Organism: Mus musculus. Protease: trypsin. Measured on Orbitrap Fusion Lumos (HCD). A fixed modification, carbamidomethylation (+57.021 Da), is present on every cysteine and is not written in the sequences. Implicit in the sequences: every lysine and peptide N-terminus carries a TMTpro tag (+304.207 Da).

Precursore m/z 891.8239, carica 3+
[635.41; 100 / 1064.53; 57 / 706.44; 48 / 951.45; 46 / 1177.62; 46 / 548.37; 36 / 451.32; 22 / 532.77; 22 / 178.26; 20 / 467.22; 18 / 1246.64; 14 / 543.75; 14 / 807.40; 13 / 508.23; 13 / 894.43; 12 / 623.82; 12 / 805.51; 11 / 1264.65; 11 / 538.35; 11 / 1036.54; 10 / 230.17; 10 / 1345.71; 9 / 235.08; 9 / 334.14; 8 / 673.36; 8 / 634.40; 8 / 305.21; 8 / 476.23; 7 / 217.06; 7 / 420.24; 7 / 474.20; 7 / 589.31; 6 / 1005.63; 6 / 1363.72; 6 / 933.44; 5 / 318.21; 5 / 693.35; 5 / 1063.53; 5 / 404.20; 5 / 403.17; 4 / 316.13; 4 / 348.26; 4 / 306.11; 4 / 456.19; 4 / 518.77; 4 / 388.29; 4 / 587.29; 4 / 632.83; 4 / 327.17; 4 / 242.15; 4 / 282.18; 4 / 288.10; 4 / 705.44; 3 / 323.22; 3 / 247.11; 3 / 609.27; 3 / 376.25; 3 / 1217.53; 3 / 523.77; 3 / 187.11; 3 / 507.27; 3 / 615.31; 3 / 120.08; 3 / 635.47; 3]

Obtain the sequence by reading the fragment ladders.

A precursor at m/z 891.8239 with charge 3+ means a neutral mass of 2672.450 Da.

Take water plus a proton (19.018) as the start and read the y series from the C-terminus:
y1 451.32: +432.30 = K(+304.21)
y2 538.35: +87.03 = S
y3 635.41: +97.06 = P
y4 706.44: +71.03 = A
y5 805.51: +99.07 = V
y7 1005.63: +200.12 = a gap (could be L/I + S, or T + V, in either order)
Difference between MH+ and the last y ion: 1667.83 = a gap, left open

b-ion ladder, read starting at the N-terminus, from a single proton (1.007):
b1 420.24: +419.23 = D with the terminal +304.21
b2 507.27: +87.03 = S
b3 693.35: +186.08 = W
b4 807.40: +114.05 = N
b5 894.43: +87.03 = S
b6 951.45: +57.02 = G
b7 1064.53: +113.08 = L/I
b8 1177.62: +113.09 = L/I
b9 1264.65: +87.03 = S
b10 1363.72: +99.07 = V

b 1363.72 plus y 1005.63 differs from the neutral mass plus two protons by 305.11 = a gap, left open

Combined: DSWNSGLLSV[gap 305.11][gap 200.12]VAPSK. These steps give only the mass of each gap. Read L as L or I.

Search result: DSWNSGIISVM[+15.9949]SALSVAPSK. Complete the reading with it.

Gap 305.11 -> M[+15.9949]SA (305.105)
Gap 200.12 -> LS (200.116)
The peptide's calculated mass is 2672.434 Da.

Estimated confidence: confident
Fragment ions:
y3	635.41
b7	1064.53
y4	706.44
b6	951.45
b8	1177.62
y1	451.32
b9-H2O	1246.64
b4	807.40
b5	894.43
y5	805.51
b9	1264.65
y2	538.35
a7	1036.54
b10-H2O	1345.71
int. M[+15.9949]S	235.08
int. SVM[+15.9949]	334.14
whole tag	305.21
int. M[+15.9949]S-H2O	217.06
b1	420.24
y7	1005.63
b10	1363.72
b6-H2O	933.44
y3++	318.21
b3	693.35
int. SVM[+15.9949]-H2O	316.13
int. M[+15.9949]SA	306.11
int. M[+15.9949]SA-H2O	288.10
int. VM[+15.9949]	247.11
int. SV	187.11
b2	507.27